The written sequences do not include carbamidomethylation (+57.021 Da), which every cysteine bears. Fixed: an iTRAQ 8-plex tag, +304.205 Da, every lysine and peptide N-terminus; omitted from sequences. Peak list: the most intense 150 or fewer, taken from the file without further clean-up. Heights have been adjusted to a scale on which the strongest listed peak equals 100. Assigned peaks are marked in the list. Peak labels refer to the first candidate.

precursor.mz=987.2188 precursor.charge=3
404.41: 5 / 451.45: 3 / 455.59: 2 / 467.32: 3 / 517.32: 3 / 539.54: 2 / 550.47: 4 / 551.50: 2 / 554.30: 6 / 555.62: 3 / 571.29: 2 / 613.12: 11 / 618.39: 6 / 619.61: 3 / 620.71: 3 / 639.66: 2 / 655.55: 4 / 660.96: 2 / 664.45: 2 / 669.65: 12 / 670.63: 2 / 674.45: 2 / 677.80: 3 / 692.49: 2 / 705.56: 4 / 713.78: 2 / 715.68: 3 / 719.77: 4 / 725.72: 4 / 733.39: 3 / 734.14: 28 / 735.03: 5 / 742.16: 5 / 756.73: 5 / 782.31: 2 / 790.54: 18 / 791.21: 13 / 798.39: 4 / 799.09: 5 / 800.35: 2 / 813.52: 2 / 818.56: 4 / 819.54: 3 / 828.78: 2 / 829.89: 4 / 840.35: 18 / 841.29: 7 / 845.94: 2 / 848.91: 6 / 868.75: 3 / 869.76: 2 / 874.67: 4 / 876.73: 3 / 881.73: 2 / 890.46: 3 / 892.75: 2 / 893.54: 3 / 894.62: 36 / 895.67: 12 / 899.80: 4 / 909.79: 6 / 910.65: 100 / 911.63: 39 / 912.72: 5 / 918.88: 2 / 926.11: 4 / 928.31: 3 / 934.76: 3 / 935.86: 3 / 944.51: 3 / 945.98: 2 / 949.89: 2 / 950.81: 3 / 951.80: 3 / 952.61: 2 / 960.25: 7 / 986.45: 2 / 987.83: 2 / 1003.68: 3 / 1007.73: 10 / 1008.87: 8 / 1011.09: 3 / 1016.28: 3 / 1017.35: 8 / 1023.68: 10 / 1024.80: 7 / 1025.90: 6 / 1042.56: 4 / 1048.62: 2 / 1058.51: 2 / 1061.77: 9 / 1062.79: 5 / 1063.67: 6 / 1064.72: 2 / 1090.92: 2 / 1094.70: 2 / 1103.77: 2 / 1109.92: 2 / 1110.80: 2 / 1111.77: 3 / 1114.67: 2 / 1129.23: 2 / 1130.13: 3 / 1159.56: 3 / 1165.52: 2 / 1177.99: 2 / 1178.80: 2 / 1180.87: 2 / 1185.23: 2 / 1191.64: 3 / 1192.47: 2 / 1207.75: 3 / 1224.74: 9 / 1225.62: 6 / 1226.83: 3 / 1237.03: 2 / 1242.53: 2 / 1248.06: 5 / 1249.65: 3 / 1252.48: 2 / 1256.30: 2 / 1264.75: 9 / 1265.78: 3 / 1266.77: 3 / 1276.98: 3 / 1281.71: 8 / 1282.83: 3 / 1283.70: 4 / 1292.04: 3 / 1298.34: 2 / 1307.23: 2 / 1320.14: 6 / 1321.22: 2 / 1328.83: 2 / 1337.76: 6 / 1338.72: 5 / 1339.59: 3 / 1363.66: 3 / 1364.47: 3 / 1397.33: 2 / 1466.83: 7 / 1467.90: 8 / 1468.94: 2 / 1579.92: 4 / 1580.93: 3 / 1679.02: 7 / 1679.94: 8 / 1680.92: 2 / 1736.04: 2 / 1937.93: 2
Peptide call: none found
Neutral mass: 2958.635 Da

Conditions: The sample under study is from Rattus rattus. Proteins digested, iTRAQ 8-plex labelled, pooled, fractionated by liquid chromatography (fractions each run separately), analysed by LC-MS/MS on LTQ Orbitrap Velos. Sample details: material: INS-1E insulinoma cells; strain: INS-1E. Protease used: trypsin. Acquisition: CID on LTQ Orbitrap Velos. Fragment m/z values are accurate only to about 0.5.